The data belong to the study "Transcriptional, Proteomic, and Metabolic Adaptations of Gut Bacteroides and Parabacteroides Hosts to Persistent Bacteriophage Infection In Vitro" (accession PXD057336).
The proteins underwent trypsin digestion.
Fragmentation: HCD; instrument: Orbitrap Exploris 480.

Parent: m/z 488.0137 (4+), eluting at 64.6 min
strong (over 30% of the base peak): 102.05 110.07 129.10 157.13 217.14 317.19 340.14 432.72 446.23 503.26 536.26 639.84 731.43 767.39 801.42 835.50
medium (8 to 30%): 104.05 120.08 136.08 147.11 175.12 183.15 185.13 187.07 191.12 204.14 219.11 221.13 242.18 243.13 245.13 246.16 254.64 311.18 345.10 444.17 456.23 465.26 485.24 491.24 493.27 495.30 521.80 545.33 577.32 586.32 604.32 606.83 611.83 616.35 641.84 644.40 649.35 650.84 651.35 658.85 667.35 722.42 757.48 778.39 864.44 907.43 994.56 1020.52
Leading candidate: AMHPVLEELKGQIGEAAR
Match confidence: very strong, 99%
Monoisotopic mass: 1948.0200 Da
Precursor mass error: +2.9 ppm
Matched intensity: 42%
Backbone bonds with an ion: 13 of 17
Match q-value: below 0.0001
Stretches of unproven order: A1-H3, P4-V5, G11-Q12
What each peak is:
y1: 175.12
y2: 246.16
y3: 317.19
y4: 446.23
y5: 503.26
y8: 801.42
y9^2: 465.26
y10^2: 521.80
y11^2: 586.32
y12^2: 650.84
b3: 340.14
b5: 536.26
b6: 649.35
b7: 778.39
b8: 907.43
b9: 1020.52
b12^2: 667.35
y5-H2O: 485.24
y11-H2O^2: 577.32
y12-H2O^2: 641.84
immonium E: 102.05
immonium M: 104.05
immonium H: 110.07
y12^2+i: 651.35